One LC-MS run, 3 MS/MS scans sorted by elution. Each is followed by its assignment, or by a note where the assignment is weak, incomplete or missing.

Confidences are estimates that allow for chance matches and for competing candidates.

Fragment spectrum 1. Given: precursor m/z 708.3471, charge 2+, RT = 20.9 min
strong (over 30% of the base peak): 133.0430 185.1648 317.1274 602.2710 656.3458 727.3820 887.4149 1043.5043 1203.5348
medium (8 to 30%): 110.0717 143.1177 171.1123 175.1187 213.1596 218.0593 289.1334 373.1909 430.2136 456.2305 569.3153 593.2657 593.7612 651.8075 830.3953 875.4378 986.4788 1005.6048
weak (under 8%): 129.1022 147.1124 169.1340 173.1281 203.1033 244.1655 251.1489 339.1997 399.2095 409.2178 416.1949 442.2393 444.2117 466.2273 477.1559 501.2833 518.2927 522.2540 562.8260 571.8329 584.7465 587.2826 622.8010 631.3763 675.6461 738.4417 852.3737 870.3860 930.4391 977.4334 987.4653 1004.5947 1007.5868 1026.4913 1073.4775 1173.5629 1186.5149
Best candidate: LVC(+57.02)GVC(+57.02)ASLGSHR (0.99)
Elemental formula: C57H98N20O18S2; Monoisotopic mass: 1414.6809 Da; Cleavages seen: 11 of 12; Protein: Tripartite motif-containing protein 72 (TRIM72, Q6ZMU5); Species: Homo sapiens; Order not shown by the fragments: S11-H12
Fragment assignments: [(887.4149, "y8+"), (185.1648, "a2+"), (602.2710, "y11++"), (1203.5348, "y11+"), (1043.5043, "y10+"), (317.1274, "int(VC(+57.02)G)"), (133.0430, "Imm-C(cam)"), (656.3458, "y6+"), (727.3820, "y7+"), (175.1187, "y1+"), (110.0717, "Imm-H"), (456.2305, "y4+"), (218.0593, "int(C(+57.02)G)"), (213.1596, "b2+"), (430.2136, "b4+"), (651.8075, "y12++"), (373.1909, "b3+"), (986.4788, "y9+"), (569.3153, "y5+"), (593.7612, "y11-NH3++"), (171.1123, "int(LG)"), (593.2657, "y11-H2O++"), (143.1177, "int(LG-CO)"), (416.1949, "int(VC(+57.02)GV)"), (444.2117, "y8++"), (1186.5149, "y11-NH3+"), (870.3860, "y8-NH3+"), (477.1559, "int(C(+57.02)GVC(+57.02))"), (522.2540, "y10++"), (399.2095, "y3+")]

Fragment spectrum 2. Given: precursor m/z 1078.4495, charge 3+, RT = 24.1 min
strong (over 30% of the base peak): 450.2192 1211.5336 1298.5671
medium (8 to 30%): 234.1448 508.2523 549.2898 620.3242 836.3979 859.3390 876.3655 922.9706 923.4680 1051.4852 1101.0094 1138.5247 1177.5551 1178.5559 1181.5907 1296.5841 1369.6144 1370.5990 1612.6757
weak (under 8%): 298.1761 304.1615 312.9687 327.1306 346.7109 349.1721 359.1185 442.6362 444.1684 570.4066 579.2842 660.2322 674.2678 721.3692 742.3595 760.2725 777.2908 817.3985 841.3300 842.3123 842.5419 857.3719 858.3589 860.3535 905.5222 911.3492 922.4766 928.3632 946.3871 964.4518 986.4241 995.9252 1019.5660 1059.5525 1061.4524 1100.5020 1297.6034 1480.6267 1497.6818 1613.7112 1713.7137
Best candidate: TTSEDNEVFGEADANQNN(+0.98)GTSSQDTAVTDSK (0.60); else TTSEDNEVFGEADAN(+0.98)QNNGTSSQDTAVTDSK (0.10); else TTSEDNEVFGEADANQN(+0.98)NGTSSQDTAVTDSK (0.10); else TTSEDNEVFGEADANQ(+0.98)NNGTSSQDTAVTDSK (0.10)
Protein: Myelin basic protein (MBP, P02686); Species: Homo sapiens
Fragment assignments (first sequence): [(450.2192, "y4+"), (1138.5247, "y11+"), (1296.5841, "y13+"), (859.3390, "b8-NH3+"), (234.1448, "y2+"), (620.3242, "y6+"), (549.2898, "y5+"), (1051.4852, "y10+"), (836.3979, "y8+"), (876.3655, "b8+"), (721.3692, "y7+"), (349.1721, "y3+"), (760.2725, "b7-NH3+"), (858.3589, "b8-H2O+"), (964.4518, "y9+"), (777.2908, "b7+"), (359.1185, "int(EDN)")]

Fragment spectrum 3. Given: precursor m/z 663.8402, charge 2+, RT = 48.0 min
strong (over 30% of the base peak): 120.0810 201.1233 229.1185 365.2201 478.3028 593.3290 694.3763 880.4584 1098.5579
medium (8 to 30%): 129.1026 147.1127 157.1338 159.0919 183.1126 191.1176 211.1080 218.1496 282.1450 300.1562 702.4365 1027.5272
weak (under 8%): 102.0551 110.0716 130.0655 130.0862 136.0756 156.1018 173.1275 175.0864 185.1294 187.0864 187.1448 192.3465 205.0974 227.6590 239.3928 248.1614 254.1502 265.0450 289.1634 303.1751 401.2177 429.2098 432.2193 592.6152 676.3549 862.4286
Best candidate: EVAFWTN(+0.98)LFAK (0.99)
Elemental formula: C65H91N13O17; Monoisotopic mass: 1325.6656 Da; Cleavages seen: 9 of 10; Protein: Liver carboxylesterase 1 (CES1, P23141); Species: Homo sapiens; Order not shown by the fragments: E1-V2
Fragment assignments: [(120.0810, "Imm-F"), (201.1233, "a2+"), (880.4584, "y7+"), (694.3763, "y6+"), (229.1185, "b2+"), (593.3290, "y5+"), (1098.5579, "y9+"), (365.2201, "y3+"), (478.3028, "y4+"), (1027.5272, "y8+"), (300.1562, "b3+"), (159.0919, "Imm-W"), (282.1450, "b3-H2O+"), (211.1080, "b2-H2O+"), (147.1127, "y1+"), (218.1496, "y2+"), (129.1026, "y1-H2O+"), (102.0551, "a1+"), (130.0862, "y1-NH3+"), (432.2193, "y7-NH3++"), (429.2098, "b4-H2O+")]

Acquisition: Organism: Homo sapiens. The sample: run type: fraction series; strain: MHCC97H; material: cells; health: hepatocellular carcinoma; method: Q Exactive, data-dependent LC-MS/MS; fraction: fraction 13. Fragmentation by HCD.